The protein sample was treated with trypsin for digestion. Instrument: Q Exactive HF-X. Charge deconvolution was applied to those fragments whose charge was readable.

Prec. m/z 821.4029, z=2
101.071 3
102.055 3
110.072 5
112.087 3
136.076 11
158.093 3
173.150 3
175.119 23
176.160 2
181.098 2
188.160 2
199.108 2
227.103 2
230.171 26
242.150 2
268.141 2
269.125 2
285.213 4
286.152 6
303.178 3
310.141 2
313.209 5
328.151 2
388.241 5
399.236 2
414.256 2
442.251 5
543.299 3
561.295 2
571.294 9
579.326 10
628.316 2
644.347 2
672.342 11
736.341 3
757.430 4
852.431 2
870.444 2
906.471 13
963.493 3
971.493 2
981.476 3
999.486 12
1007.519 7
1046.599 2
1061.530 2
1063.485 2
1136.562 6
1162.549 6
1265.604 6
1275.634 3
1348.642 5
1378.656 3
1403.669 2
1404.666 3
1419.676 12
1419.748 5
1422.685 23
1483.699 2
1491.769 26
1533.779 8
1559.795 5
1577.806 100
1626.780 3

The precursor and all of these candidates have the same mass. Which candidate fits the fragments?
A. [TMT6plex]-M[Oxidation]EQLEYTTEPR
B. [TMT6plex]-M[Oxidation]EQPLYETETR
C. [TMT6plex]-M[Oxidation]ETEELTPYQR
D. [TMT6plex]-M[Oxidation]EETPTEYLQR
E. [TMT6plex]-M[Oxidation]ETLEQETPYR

Candidate D. b and y ions matched to peaks: 3 for A, 4 for B, 6 for C, 9 for D and 3 for E.

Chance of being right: 0.99
Annotated peaks: 101.07 imm Q, 102.06 imm E, 112.09 imm R-NH3, 136.08 imm Y, 158.09 y1-NH3, 175.12 y1, 230.17 whole tag, 286.15 y2-NH3, 303.18 y2, 310.14 int ETP-H2O, 328.15 int ETP, 399.24 y3-NH3, 442.25 b2-CH4SO, 571.29 b3-CH4SO, 579.33 y4, 672.34 b4-CH4SO, 736.34 b4, 870.44 b6-CH4SO, 906.47 y7, 999.49 b7-CH4SO, 1007.52 y8, 1063.49 b7, 1136.56 y9, 1162.55 b8-CH4SO, 1265.60 y10, 1275.63 b9-CH4SO